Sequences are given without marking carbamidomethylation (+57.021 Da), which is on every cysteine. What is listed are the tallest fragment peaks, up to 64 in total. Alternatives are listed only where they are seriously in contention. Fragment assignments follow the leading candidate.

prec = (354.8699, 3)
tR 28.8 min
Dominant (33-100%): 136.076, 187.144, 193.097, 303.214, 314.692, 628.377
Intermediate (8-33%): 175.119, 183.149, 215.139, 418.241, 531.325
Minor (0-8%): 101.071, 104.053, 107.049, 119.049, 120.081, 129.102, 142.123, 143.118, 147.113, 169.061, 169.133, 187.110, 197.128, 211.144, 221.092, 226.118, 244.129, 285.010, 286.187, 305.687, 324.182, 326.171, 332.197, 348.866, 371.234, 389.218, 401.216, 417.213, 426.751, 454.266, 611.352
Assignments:
136.08	immonium Y
193.10	a(2)
187.14	int. TI-CO
314.69	y(5)++
628.38	y(5)
303.21	y(2)
175.12	y(1)
418.24	y(3)
531.33	y(4)
183.15	int. IP-CO
215.14	int. TI
326.17	int. PLD
221.09	b(2)
197.13	int. TI-H2O
211.14	int. IP
348.87	prec-H2O+++
371.23	y(6)++
611.35	y(5)-NH3
417.21	b(4)-H2O
401.22	y(3)-NH3
286.19	y(2)-NH3
305.69	y(5)-H2O++
244.13	int. DK
454.27	int. PLDK
Putative peptide: GYTIPLDKR, 99%
Chemical formula: C48H79N13O14
Precursor mass error: +0.9 ppm
Explained intensity: 92%
Source protein: SNW domain-containing protein 1 (SNW1, Q13573)
Residues: 259-267
Organism: Homo sapiens
Observed mass: 1061.588 Da

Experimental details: The specimen is from Homo sapiens. Recorded for this sample: strain: HEK293T; medium: DMEM with 10% fetal calf serum and 2 mM glutamine; method: Q Exactive, HCD, label-free. Enzymatic digestion was performed using trypsin. Fragmented by HCD.